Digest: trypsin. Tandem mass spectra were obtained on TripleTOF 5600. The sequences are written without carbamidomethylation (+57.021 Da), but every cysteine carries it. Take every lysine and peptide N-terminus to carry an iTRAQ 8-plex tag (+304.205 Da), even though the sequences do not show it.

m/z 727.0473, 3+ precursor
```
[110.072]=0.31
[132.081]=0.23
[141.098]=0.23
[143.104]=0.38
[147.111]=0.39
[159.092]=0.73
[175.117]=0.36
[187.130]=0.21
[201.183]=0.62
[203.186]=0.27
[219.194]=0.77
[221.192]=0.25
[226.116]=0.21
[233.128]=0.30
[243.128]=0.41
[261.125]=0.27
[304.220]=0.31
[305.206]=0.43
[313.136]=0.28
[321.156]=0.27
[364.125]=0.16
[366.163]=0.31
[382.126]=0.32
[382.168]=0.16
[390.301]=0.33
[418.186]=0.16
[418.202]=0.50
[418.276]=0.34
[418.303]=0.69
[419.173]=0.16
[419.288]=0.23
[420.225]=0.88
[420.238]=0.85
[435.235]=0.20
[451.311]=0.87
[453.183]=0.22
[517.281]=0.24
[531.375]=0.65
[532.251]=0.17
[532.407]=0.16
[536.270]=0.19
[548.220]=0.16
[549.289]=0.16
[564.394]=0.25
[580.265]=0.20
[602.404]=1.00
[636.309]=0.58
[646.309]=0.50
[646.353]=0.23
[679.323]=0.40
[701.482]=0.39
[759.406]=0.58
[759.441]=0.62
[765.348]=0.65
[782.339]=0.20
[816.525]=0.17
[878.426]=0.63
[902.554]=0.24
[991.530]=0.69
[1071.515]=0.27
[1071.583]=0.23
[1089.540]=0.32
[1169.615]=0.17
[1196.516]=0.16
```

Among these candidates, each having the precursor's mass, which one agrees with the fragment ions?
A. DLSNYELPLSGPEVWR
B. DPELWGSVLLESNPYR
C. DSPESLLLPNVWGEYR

(B)
The counts of b and y ions that match are 2 for A, 10 for B and 2 for C.

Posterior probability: 99%
Peak identities: 175.117 is y1, 435.235 is y3, 549.289 is y4, 636.309 is y5, 765.348 is y6, 878.426 is y7, 991.530 is y8, 420.238 is b1, 759.406 is b4, 1089.540 is b7, 321.156 is y2-NH3, 418.202 is y3-NH3, 532.251 is y4-NH3, 159.092 is W immonium